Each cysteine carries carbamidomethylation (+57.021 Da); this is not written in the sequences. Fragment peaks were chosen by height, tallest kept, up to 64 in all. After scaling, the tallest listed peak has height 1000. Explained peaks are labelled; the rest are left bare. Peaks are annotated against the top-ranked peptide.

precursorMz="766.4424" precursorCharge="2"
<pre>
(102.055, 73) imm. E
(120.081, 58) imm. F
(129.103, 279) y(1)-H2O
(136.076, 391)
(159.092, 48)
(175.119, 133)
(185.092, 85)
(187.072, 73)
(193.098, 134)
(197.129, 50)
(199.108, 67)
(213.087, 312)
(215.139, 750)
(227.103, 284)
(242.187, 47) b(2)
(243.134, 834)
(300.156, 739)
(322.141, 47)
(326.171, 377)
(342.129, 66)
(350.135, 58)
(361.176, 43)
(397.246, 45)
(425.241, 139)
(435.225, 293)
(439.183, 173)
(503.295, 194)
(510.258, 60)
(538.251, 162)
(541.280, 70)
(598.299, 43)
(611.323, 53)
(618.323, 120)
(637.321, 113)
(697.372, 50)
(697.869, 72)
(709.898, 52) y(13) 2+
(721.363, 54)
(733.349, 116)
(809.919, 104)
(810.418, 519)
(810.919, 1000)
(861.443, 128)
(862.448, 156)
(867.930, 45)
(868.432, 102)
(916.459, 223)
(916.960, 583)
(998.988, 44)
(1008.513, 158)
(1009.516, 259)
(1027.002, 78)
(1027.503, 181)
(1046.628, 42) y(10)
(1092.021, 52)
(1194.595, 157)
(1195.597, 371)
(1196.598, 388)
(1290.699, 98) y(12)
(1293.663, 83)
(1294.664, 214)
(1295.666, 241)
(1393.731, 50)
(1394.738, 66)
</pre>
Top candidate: LKDEGVELFAIGIK [uncertain]
Observed mass: 1530.870 Da

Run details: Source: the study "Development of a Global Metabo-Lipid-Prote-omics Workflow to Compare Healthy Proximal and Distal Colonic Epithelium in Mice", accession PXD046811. The origin of the sample is Mus musculus. Experimental condition: genotype: wild type; health: healthy. Cleavage enzyme: trypsin. Spectra were acquired by HCD fragmentation; the instrument was Q Exactive HF-X.